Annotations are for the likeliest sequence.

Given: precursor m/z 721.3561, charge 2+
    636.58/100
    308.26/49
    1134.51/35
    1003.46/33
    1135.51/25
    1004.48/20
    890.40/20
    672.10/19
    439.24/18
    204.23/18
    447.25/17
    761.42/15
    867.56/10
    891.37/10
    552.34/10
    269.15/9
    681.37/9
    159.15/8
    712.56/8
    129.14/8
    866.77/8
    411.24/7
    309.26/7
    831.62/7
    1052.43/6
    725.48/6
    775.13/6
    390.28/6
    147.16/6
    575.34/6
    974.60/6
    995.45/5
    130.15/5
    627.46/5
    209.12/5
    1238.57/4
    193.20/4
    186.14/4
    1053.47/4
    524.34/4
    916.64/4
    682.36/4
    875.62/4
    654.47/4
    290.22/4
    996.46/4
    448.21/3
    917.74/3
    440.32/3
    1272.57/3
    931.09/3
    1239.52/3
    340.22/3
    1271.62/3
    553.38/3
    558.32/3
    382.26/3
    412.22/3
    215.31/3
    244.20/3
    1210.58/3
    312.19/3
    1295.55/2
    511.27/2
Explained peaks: 147.16 y1+ | 204.23 y2+ | 390.28 y3+ | 447.25 y4+ | 575.34 y5+ | 761.42 y6+ | 890.40 y7+ | 1003.46 y8+ | 1134.51 y9+ | 1271.62 y10+ | 636.58 y10++ | 672.10 y11++ | 308.26 b3+ | 439.24 b4+ | 552.34 b5+ | 681.37 b6+ | 867.56 b7+ | 995.45 b8+ | 1052.43 b9+ | 1238.57 b10+ | 1295.55 b11+ | 129.14 y1-H2O+ | 186.14 y2-H2O+ | 558.32 y5-NH3+ | 290.22 b3-H2O+ | 411.24 a4+ | 524.34 a5+ | 1210.58 a10+ | 712.56 precursor-H2O++ | 159.15 imm. W | 440.32 b4+ iso1 | 448.21 y4+ iso1 | 553.38 b5+ iso1 | 682.36 b6+ iso1 | 891.37 y7+ iso1 | 996.46 b8+ iso1 | 1004.48 y8+ iso1 | 1053.47 b9+ iso1 | 1135.51 y9+ iso1 | 1239.52 b10+ iso1
Candidate: VAHMIEWQGWGK
Confidence in the match: 0.99
Chemical formula: C67H96N18O16S
Calculated mass: 1440.6972 Da
Error: +0.3 ppm
Cleavages seen: 11 of 11
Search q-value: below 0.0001
From protein: Protein FAM131B (Fam131b, Q3TY60)
Order not shown by the fragments: none

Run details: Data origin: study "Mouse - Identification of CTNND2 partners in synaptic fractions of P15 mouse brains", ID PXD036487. The origin of the sample is Mus musculus. Experimental condition: strain: Swiss; material: brain synaptic membrane fraction; time: postnatal day 15. Proteolysis was carried out with trypsin. Fragmentation: HCD; instrument: Orbitrap Fusion. Fragment tolerance: 0.5 m/z.